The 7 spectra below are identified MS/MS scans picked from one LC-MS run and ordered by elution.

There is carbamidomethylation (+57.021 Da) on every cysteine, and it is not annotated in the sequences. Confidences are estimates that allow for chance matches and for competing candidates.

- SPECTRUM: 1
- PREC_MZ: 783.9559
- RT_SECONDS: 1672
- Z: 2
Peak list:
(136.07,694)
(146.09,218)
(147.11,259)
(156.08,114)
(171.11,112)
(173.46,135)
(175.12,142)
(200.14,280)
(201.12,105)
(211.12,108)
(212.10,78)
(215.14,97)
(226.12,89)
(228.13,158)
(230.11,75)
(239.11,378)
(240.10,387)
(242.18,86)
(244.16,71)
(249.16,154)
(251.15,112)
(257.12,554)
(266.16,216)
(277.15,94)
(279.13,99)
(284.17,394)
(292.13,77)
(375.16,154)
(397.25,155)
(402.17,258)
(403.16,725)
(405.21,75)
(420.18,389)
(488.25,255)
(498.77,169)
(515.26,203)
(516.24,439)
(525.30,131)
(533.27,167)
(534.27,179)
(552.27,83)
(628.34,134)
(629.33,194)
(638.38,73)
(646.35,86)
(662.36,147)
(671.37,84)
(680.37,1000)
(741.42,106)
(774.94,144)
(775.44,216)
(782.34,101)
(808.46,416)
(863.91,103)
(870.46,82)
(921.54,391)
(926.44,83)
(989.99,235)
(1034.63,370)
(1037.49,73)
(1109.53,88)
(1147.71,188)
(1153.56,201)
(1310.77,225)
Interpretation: QQYIILKPGEIHK (confidence 99%)
Chemical formula: C73H119N19O19
Bond coverage: 9 of 12
Annotation:
Y immonium: 136.07
y1: 147.11
b2-18: 239.11
b2-17: 240.10
int. LK: 242.18
int. YI-28: 249.16
int. IH: 251.15
b2: 257.12
y2-18: 266.16
int. YI: 277.15
y2: 284.17
int. QY: 292.13
y3: 397.25
b3-18: 402.17
b3-17: 403.16
int. QYI: 405.21
b3: 420.18
b4-18: 515.26
b4-17: 516.24
b4: 533.27
int. PGEIH: 534.27
b5-18: 628.34
b5-17: 629.33
b5: 646.35
y6-18: 662.36
y6: 680.37
b6-18: 741.42
precursor-18^2: 774.94
precursor-17^2: 775.44
y7: 808.46
y8: 921.54
y9: 1034.63
y10: 1147.71
y11: 1310.77

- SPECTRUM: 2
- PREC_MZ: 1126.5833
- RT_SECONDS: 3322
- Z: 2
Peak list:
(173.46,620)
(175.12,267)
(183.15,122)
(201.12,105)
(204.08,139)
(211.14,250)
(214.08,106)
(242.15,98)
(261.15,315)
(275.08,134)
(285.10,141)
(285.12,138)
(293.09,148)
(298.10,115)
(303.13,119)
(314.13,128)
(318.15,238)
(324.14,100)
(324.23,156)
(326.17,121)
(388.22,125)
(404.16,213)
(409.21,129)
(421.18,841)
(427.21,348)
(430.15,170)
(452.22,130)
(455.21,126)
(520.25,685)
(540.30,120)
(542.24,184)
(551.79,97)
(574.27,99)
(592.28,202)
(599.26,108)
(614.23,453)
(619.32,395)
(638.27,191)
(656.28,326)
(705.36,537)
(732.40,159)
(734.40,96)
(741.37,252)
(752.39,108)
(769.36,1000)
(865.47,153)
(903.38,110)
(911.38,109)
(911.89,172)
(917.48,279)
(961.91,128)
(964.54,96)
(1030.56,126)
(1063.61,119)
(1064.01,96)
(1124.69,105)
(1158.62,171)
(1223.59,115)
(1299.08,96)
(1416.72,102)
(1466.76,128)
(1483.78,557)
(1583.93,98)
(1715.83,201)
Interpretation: AVM(+15.99)HSNIPLDQLGQIVVCNK (confidence 99%)
Chemical formula: C96H162N28O30S2
Bond coverage: 13 of 19
Annotation:
int. IP-28: 183.15
int. IP: 211.14
int. QL: 242.15
y2: 261.15
int. CN: 275.08
int. M(+15.99)H: 285.10
b3: 318.15
int. IPL: 324.23
int. PLD: 326.17
y3-17: 404.16
y3: 421.18
a4: 427.21
int. HSNI: 452.22
b4: 455.21
y4: 520.25
b5: 542.24
b6-64: 592.28
y5: 619.32
b6-18: 638.27
b6: 656.28
b7-64: 705.36
y6: 732.40
a7: 741.37
b7: 769.36
y8: 917.48
y9: 1030.56
y10: 1158.62
y13-17: 1466.76
y13: 1483.78

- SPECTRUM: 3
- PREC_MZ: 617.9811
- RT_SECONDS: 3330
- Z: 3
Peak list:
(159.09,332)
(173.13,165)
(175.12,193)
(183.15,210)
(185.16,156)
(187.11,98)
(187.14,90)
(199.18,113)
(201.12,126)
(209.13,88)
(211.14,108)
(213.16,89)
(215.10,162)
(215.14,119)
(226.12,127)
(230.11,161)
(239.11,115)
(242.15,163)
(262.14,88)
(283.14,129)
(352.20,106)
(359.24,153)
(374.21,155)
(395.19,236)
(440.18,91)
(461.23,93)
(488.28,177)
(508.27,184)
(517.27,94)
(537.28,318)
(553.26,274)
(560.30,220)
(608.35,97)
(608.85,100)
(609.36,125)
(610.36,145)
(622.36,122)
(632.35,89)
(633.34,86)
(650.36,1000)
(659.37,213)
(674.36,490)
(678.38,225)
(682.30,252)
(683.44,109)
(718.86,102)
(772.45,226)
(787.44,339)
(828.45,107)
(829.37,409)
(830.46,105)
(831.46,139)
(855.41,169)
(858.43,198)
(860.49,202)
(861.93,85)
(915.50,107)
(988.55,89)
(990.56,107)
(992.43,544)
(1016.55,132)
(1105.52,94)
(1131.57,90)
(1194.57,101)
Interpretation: THLANLPIYFEYQDK (confidence 99%)
Chemical formula: C87H126N20O25
Bond coverage: 10 of 14
Annotation:
b2: 239.11
y2: 262.14
b3: 352.20
b7^2: 374.21
int. YFE: 440.18
b5: 537.28
y4: 553.26
a6: 622.36
b6-18: 632.35
b6-17: 633.34
b6: 650.36
y5: 682.30
y6: 829.37
b8: 860.49
y7: 992.43
y8: 1105.52

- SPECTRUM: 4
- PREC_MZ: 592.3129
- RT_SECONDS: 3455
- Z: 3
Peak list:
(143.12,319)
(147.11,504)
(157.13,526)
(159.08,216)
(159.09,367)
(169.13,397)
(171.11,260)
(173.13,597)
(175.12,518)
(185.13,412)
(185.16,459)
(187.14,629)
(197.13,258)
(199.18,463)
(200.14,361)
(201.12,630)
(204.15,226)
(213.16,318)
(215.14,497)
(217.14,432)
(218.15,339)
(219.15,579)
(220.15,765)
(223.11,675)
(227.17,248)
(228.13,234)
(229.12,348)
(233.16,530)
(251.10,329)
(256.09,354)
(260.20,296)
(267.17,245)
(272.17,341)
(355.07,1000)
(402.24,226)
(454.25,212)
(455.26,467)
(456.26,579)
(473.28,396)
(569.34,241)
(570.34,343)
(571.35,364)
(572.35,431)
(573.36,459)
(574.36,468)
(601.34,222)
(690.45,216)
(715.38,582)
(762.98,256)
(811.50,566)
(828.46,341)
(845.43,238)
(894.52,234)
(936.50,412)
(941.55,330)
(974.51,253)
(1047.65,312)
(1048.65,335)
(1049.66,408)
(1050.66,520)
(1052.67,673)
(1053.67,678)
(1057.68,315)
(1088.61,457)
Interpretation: YSADIHFLINQANLR (confidence 99%)
Chemical formula: C80H123N23O23
Bond coverage: 9 of 14
Annotation:
y1: 175.12
a2: 223.11
b2: 251.10
y3: 402.24
y4-17: 456.26
y4: 473.28
y5: 601.34
y6: 715.38
y7: 828.46
y8: 941.55
y9: 1088.61

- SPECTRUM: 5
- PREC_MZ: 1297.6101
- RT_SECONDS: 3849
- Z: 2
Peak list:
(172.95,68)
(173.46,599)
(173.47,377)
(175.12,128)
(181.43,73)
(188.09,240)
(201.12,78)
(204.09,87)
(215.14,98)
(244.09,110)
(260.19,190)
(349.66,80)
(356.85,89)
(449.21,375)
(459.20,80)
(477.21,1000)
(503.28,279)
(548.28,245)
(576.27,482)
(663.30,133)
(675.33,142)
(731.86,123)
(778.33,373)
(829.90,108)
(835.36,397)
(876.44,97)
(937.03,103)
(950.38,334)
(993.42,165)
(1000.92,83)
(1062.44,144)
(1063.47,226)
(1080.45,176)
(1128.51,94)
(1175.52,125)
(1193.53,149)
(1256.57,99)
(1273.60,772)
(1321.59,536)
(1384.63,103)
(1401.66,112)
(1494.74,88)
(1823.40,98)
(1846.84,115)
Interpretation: (-17.03)-QDLHVSDSQSLQPLLDCGDNEIK (confidence 99%)
Chemical formula: C108H172N30O42S
Bond coverage: 14 of 22
Annotation:
int. SL: 201.12
int. NE: 244.09
y2: 260.19
a4: 449.21
b4: 477.21
y4: 503.28
a5: 548.28
b5: 576.27
b6: 663.30
y6: 675.33
b7: 778.33
y7: 835.36
y8: 950.38
b9: 993.42
b10-18: 1062.44
y9: 1063.47
b10: 1080.45
b11-18: 1175.52
b11: 1193.53
y11-17: 1256.57
y11: 1273.60
b12: 1321.59
y12-17: 1384.63
y12: 1401.66

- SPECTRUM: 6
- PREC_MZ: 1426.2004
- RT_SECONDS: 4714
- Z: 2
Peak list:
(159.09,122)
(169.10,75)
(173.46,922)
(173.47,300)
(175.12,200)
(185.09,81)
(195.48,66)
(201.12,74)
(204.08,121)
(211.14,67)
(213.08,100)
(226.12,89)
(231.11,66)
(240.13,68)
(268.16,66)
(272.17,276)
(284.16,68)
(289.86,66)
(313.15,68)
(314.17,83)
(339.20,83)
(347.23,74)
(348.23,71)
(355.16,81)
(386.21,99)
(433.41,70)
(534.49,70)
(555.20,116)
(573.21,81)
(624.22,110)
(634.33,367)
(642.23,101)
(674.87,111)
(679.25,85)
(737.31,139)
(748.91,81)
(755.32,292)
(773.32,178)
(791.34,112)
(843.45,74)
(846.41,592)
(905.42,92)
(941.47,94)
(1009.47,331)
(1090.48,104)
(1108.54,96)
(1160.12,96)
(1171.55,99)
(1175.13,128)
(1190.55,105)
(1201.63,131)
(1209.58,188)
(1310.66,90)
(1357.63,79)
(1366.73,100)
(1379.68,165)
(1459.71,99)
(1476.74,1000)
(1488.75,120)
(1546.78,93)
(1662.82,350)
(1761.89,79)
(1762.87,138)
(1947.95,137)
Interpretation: ESDGTTSLIGEVWPGLTVYPDFTNPR (confidence 99%)
Chemical formula: C128H191N31O43
Bond coverage: 14 of 25
Annotation:
W immonium: 159.09
y1: 175.12
int. PD-28: 185.09
int. SL: 201.12
int. PD: 213.08
int. PGL: 268.16
y2: 272.17
int. TNP: 313.15
y3: 386.21
b6-18: 573.21
y5: 634.33
b8-18: 773.32
b8: 791.34
y7: 846.41
y8: 1009.47
b11: 1090.48
y9: 1108.54
b12-18: 1171.55
y10: 1209.58
b13-18: 1357.63
y12: 1379.68
y13-17: 1459.71
y13: 1476.74
y14: 1662.82
y15: 1761.89
y17: 1947.95

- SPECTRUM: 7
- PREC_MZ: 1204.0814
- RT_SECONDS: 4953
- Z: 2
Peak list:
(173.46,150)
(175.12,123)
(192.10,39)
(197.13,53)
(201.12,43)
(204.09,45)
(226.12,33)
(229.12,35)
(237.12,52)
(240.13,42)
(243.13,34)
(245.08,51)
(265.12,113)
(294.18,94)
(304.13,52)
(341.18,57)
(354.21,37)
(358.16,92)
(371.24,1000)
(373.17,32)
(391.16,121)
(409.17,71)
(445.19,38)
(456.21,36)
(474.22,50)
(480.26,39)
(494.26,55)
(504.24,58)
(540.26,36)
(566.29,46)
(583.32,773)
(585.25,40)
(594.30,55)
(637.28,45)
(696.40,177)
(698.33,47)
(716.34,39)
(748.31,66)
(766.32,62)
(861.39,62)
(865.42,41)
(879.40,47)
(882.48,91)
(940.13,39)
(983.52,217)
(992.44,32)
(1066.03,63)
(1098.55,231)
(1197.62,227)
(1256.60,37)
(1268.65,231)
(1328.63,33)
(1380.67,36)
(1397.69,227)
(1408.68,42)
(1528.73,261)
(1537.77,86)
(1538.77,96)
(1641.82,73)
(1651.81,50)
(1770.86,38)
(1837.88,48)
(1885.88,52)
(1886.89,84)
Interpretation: YTGSIDELMEAVDTWIPDPVR (confidence 99%)
Chemical formula: C107H163N25O36S
Bond coverage: 16 of 20
Annotation:
y1: 175.12
int. PV: 197.13
int. SI: 201.12
int. ID: 229.12
a2: 237.12
int. EL: 243.13
int. DE: 245.08
b2: 265.12
b3-18: 304.13
y3-17: 354.21
int. IDE: 358.16
y3: 371.24
int. GSID: 373.17
b4-18: 391.16
b4: 409.17
int. SIDE: 445.19
b5-18: 504.24
y5-17: 566.29
y5: 583.32
b6: 637.28
y6: 696.40
b7-18: 748.31
b7: 766.32
b8-18: 861.39
b8: 879.40
y7: 882.48
y8: 983.52
b9-18: 992.44
y9: 1098.55
y10: 1197.62
y11: 1268.65
y12-17: 1380.67
y12: 1397.69
y13: 1528.73
y14: 1641.82
y15: 1770.86
y16: 1885.88
y16 13C: 1886.89

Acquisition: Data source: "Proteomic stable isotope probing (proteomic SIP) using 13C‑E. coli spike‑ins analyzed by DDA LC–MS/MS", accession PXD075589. Sample conditions: organism: mouse gut microbiome with Escherichia coli spike-in; material: feces peptides spiked with E. coli peptides; treatment: 13C-labeled E. coli peptide spike-in; dose: 50 atom% 13C. Peptides were generated by digestion with trypsin. Instrument = Orbitrap Fusion; fragmentation = HCD.